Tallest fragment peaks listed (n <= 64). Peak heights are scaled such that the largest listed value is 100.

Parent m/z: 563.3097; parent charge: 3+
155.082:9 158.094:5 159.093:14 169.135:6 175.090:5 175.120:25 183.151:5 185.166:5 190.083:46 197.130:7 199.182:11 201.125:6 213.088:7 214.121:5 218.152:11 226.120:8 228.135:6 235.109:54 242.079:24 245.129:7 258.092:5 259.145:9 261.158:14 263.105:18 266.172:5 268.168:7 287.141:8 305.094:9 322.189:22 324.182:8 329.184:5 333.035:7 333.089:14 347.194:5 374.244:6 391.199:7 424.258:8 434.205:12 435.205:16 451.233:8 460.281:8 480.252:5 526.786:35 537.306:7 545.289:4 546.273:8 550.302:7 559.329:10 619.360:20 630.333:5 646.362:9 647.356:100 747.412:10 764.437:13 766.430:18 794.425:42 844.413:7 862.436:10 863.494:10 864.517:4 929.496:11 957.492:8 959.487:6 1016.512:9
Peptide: YKGPIIGPDTWLEAK, 90%
Chemical formula: C80H122N18O22
Theoretical neutral mass: 1686.8981 Da
Intensity explained: 13%
Bonds covered: 9 of 14
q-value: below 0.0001
From protein: peptidylprolyl isomerase (101736506, A0A8R2AJI8)
Position in protein: 162-176
Organism: Bombyx mori
Stretches of unproven order: Y1-I5, A14-K15
Ion assignments:
mz,ion
159.093,imm W
218.152,y2+
559.329,b5+
862.436,y7+
747.412,y6+
646.362,y5+
1016.512,y9+
460.281,y4+
959.487,y8+
201.125,y2-NH3+
329.184,y3-H2O+
347.194,y3+
480.252,y8++

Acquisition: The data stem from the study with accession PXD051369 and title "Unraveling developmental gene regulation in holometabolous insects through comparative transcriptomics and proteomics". The sample was sourced from Bombyx mori. Sample details: material: whole animal; time: egg, freshly laid (white); stage: egg. Digestion: trypsin. Instrument and fragmentation method: Orbitrap Exploris 480, HCD.